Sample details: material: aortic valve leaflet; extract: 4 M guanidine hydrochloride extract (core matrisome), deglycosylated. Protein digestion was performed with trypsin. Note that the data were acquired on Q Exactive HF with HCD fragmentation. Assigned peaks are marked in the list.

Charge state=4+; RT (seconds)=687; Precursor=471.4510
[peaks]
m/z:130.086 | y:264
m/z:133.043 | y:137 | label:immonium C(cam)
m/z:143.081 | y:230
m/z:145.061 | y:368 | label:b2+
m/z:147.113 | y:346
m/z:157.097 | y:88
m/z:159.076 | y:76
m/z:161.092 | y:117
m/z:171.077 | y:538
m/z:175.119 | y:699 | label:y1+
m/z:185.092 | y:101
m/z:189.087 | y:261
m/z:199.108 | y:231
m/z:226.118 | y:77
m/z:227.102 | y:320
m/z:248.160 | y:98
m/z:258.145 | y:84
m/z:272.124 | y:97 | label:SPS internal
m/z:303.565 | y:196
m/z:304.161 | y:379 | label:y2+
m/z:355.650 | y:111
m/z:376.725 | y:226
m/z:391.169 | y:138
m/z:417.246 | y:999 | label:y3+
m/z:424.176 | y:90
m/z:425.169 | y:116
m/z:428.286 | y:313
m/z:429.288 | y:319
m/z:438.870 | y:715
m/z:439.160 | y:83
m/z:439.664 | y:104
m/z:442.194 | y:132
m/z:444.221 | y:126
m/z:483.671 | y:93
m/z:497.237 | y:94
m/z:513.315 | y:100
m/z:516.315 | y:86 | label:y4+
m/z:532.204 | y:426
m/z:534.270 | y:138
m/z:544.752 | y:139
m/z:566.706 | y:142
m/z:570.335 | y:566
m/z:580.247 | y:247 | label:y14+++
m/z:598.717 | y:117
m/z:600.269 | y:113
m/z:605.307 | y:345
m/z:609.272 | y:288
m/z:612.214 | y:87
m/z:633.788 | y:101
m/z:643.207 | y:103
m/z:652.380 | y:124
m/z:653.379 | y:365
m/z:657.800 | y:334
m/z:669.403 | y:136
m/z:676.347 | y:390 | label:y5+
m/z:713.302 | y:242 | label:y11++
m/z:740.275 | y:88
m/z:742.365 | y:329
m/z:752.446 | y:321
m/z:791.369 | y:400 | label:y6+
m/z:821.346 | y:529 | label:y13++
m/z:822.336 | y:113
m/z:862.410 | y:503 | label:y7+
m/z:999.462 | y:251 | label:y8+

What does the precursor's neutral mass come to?
In daltons, 1881.775, from (m/z − 1.00728) × 4.

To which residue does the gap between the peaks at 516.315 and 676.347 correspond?
The difference is 160.032, which corresponds to cysteine (C) with carbamidomethylation, residue mass 160.031.

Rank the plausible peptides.
GSPSEC[+57.0215]HEHADC[+57.0215]VLER 99%

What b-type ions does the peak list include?
b2.

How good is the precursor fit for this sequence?
The theoretical m/z is 471.4506, which gives an error of +0.8 ppm.